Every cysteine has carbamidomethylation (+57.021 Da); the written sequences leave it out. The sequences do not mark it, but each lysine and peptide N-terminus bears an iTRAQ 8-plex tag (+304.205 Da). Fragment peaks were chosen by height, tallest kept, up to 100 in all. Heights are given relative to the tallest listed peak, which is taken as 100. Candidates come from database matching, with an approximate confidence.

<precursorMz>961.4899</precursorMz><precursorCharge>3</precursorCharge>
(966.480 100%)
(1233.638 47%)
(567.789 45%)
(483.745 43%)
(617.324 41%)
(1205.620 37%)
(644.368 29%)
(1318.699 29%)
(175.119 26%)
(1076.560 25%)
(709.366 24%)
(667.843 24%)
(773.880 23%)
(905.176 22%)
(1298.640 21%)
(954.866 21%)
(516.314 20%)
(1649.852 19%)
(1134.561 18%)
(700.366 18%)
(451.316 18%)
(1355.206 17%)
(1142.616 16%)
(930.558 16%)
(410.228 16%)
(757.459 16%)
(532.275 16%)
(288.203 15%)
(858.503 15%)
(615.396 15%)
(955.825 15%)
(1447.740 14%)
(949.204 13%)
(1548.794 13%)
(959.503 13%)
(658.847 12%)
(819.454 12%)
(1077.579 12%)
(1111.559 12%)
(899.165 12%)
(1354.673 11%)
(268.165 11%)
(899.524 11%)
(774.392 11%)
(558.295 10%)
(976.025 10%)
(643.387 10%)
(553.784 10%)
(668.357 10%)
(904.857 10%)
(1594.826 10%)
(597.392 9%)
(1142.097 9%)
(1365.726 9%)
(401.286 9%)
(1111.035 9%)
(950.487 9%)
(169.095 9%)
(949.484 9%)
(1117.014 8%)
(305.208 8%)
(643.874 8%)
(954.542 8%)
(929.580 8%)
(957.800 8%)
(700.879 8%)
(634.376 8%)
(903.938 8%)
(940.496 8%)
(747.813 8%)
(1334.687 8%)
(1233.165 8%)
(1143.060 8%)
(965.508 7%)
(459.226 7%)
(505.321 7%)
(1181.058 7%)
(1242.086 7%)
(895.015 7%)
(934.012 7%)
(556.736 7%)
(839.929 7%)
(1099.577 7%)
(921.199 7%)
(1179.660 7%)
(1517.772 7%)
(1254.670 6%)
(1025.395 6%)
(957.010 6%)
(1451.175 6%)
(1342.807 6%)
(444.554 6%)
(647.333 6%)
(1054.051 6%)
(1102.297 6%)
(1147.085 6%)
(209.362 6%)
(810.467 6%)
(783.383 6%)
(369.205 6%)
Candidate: TVENAM[+15.9949]PAVTTELEW[+31.9898]TIQDLLR - 0.90
Precursor error: -7.2 ppm; Protein match: Ribosomal protein/NADH dehydrogenase domain-containing protein (PHATRDRAFT_44596, B7FUM1); Protein's organism: Phaeodactylum tricornutum; Order not fixed by the main ion series: T1-V2, N4-A5, P7-A8
Fragment annotation: 966.480 (b6+) | 1233.638 (b9+) | 1205.620 (y9+) | 644.368 (y5+) | 1318.699 (y10+) | 175.119 (y1+) | 1076.560 (y8+) | 516.314 (y4+) | 1649.852 (y13+) | 1134.561 (b8+) | 757.459 (y6+) | 288.203 (y2+) | 858.503 (y7+) | 955.825 (precursor-NH3+++) | 1447.740 (y11+) | 1548.794 (y12+) | 819.454 (b5+) | 268.165 (internal-PAV) | 401.286 (y3+) | 950.487 (y16-NH3++) | 634.376 (b3+) | 1334.687 (b10+) | 505.321 (b2+) | 1181.058 (y20-NH3++)

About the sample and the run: The sample comes from Phaeodactylum tricornutum. Experimental condition: material: cells. The digesting enzyme was trypsin. Acquisition was done on LTQ Orbitrap Velos.